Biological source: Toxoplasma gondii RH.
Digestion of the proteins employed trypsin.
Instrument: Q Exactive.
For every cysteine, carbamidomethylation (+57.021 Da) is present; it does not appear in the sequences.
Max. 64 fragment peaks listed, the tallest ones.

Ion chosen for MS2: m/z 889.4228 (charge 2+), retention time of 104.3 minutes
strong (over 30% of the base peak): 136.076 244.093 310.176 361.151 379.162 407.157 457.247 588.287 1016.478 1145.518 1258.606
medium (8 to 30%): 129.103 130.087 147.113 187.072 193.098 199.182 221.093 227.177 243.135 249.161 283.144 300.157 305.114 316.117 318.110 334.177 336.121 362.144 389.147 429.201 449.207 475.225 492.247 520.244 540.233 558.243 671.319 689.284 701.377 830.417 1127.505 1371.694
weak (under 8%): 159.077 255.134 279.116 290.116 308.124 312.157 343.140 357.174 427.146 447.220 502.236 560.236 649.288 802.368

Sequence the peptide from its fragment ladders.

The neutral mass calculated from the precursor m/z 889.4228 and charge 2+ is 1776.831 Da.

y ions: C-terminus first, starting mass water plus a proton (19.018):
y1 147.113: +128.095 = K
y2 310.176: +163.063 = Y
y3 457.247: +147.071 = F
y4 588.287: +131.040 = M
y5 701.377: +113.090 = L/I
y6 830.417: +129.040 = E
y? 1016.478: +186.061 = maybe W, or A + D, or E + G; order not shown
y? 1145.518: +129.040 = E
y? 1258.606: +113.088 = L/I
y? 1371.694: +113.088 = L/I
How far from the last y ion to MH+? 406.14 = an unread stretch

b series from the N-terminal end, starting value H+ (1.007):
b? 187.072: +186.065 = maybe W, or A + D, or E + G; order not shown
b? 244.093: +57.021 = G
b? 407.157: +163.064 = Y
b? 520.244: +113.087 = L/I

These steps get as far as [186.065 Da]GYLLE[186.061 Da]ELMFYK, leaving the gaps open. L = Leu or Ile.

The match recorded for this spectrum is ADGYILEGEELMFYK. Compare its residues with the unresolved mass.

186.065 Da is AD, whose residues add up to 186.064.
186.061 Da is GE, whose residues add up to 186.064.
The whole peptide comes to 1776.828 Da, against 1776.831 measured.

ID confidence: very high, 99%
Peak identities: immonium Y at 136.08 | a4 at 379.16 | b3 at 244.09 | y3 at 457.25 | y10 at 1258.61 | b4 at 407.16 | y8 at 1016.48 | y4 at 588.29 | y2 at 310.18 | y9 at 1145.52 | internal-DGY at 336.12 | internal-GY-CO at 193.10 | b2 at 187.07 | y1 at 147.11 | a5 at 492.25 | internal-GYI at 334.18 | y5 at 701.38 | internal-DGYI at 449.21 | y11 at 1371.69 | internal-LEGE at 429.20 | internal-LE at 243.14 | b5 at 520.24 | internal-IL-CO at 199.18 | internal-GY at 221.09 | b4-H2O at 389.15 | y1-H2O at 129.10 | y9-H2O at 1127.51 | internal-LEG at 300.16 | y6 at 830.42 | y1-NH3 at 130.09 | internal-IL at 227.18 | internal-EGE at 316.12 | internal-MF at 279.12 | a2 at 159.08 | b5-H2O at 502.24